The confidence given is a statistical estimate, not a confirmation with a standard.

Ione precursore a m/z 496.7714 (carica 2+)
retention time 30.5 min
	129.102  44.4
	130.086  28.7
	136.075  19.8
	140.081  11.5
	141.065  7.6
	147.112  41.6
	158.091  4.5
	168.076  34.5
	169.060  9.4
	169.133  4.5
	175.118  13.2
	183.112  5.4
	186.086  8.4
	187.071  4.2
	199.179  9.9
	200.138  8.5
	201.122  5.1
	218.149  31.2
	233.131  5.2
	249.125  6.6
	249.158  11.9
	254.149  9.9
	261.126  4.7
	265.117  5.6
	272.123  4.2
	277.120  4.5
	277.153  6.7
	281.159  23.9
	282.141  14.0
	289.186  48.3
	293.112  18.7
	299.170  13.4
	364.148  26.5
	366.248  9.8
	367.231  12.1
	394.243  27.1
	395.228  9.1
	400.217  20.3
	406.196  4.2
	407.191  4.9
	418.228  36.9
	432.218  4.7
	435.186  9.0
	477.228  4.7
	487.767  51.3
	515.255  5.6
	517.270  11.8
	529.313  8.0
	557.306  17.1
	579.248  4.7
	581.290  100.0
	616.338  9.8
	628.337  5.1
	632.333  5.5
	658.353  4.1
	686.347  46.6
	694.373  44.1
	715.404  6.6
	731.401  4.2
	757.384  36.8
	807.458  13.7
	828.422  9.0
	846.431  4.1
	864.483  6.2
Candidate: QGLLYEAAK (99%)
Formula: C45H73N11O14 | Calculated monoisotopic mass: 991.5338 Da | Explained intensity: 82% | Cleavages seen: 8 of 8 | Source protein: Isoleucine--tRNA ligase, cytoplasmic (IARS1, P41252) | Taxon: Homo sapiens | Neutral mass: 991.528 Da
Identified fragments:
129.10,y1-H2O
130.09,y1-NH3
136.08,imm Y
147.11,y1
158.09,a2
168.08,b2-H2O
169.06,b2-NH3
186.09,b2
200.14,y2-H2O
201.12,y2-NH3
218.15,y2
249.16,internal LY-CO
265.12,internal YE-CO
272.12,internal EAA
277.15,internal LY
281.16,b3-H2O
282.14,b3-NH3
289.19,y3
293.11,internal YE
299.17,b3
364.15,internal YEA
394.24,b4-H2O
395.23,b4-NH3
400.22,y4-H2O
406.20,internal LYE
418.23,y4
435.19,internal YEAA
477.23,internal LYEA
487.77,prec-H2O²⁺
557.31,b5-H2O
581.29,y5
686.35,b6-H2O
694.37,y6
757.38,b7-H2O
807.46,y7
828.42,b8-H2O
846.43,b8
864.48,y8

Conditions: Sample from Homo sapiens. How were the ions fragmented? By HCD.